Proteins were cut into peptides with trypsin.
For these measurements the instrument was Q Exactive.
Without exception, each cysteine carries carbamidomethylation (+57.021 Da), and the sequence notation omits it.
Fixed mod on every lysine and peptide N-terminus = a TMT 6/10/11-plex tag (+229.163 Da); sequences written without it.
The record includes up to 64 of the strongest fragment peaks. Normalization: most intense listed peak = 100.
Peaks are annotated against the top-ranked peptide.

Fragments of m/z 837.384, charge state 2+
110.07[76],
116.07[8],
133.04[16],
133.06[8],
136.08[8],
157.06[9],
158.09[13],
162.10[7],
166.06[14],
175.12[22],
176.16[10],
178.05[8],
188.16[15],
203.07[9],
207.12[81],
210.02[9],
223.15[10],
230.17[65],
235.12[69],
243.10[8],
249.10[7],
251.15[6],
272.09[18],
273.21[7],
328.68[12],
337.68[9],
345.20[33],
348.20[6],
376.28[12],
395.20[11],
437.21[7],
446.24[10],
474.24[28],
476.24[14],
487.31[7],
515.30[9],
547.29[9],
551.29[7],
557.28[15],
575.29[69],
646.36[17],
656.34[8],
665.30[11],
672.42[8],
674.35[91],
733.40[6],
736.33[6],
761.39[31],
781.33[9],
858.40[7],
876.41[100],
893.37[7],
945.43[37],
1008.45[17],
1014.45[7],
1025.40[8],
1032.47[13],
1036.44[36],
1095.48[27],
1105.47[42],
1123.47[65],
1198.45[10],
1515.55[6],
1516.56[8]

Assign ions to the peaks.
876.41 is b6, 674.35 is b4, 207.12 is internal PH-CO, 110.07 is immonium H, 235.12 is internal PH, 575.29 is b3, 230.17 is tag ion, 1123.47 is b8, 1105.47 is b8-H2O, 1036.44 is b7, 345.20 is b1, 761.39 is b5, 474.24 is b2, 1095.48 is a8, 1008.45 is a7, 646.36 is a4, 133.04 is immonium C(cam), 557.28 is b3-H2O, 223.15 is internal HI-CO, 446.24 is a2, 547.29 is a3, 203.07 is internal SD, 781.33 is y7-NH3, 656.34 is b4-H2O, 133.06 is y1, 437.21 is y4-NH3, 551.29 is y5, 858.40 is b6-H2O, 251.15 is internal HI, 348.20 is internal PHI

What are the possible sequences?
DETVSDCSPHIAN (very high, 99%)

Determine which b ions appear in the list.
b1, b2, b3, b4, b5, b6, b7 and b8.

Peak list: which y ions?
y1 and y5.